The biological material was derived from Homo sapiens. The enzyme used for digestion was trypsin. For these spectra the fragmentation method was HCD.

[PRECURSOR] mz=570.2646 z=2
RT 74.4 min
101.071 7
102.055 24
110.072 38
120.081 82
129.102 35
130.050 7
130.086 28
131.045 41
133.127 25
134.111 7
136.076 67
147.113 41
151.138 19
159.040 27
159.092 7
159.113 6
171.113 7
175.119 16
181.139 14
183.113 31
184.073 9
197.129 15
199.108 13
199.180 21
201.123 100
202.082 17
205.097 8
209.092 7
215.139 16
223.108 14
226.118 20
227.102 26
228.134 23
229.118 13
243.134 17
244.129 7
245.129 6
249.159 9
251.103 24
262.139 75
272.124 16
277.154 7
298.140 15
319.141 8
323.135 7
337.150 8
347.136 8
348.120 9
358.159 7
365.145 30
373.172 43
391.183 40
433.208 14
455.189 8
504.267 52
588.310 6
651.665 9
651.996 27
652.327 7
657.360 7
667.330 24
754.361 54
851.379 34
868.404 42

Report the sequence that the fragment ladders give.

The precursor at m/z 570.2646, charge 2+, has a neutral mass of 1138.515 Da.

In the y series, reading runs from the C-terminus and begins at water plus a proton (19.018):
y1 147.113: +128.095 = K
y2 262.139: +115.026 = D
y3 391.183: +129.044 = E
y4 504.267: +113.084 = L/I
y5 667.330: +163.063 = Y
y6 754.361: +87.031 = S
y7 868.404: +114.043 = N
MH+ exceeds the last y ion by 271.12, corresponding to a mass that would fit D + R

b ladder (N-terminus first), start = proton (1.007):
b1 159.040: +158.033 = D with the terminal +43.01
b2 272.124: +113.084 = L/I

So the match is [+43.0058]-DLNSYLEDK, and its mass works out to 1138.514 Da. The steps do not tell L from I, so the letters chosen there are not shown by the ladders.

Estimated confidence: near certain
Labelled peaks:
147.113 → y1
262.139 → y2
391.183 → y3
504.267 → y4
667.330 → y5
754.361 → y6
868.404 → y7
159.040 → b1
272.124 → b2
129.102 → y1-H2O
130.086 → y1-NH3
373.172 → y3-H2O
851.379 → y7-NH3
455.189 → b4-H2O
131.045 → a1
244.129 → a2
184.073 → int NS-H2O
202.082 → int NS
215.139 → int LE-CO
223.108 → int SY-CO
228.134 → int LN
243.134 → int LE
249.159 → int YL-CO
251.103 → int SY
277.154 → int YL
347.136 → int NSY-H2O
358.159 → int LED
365.145 → int NSY
102.055 → immonium E
136.076 → immonium Y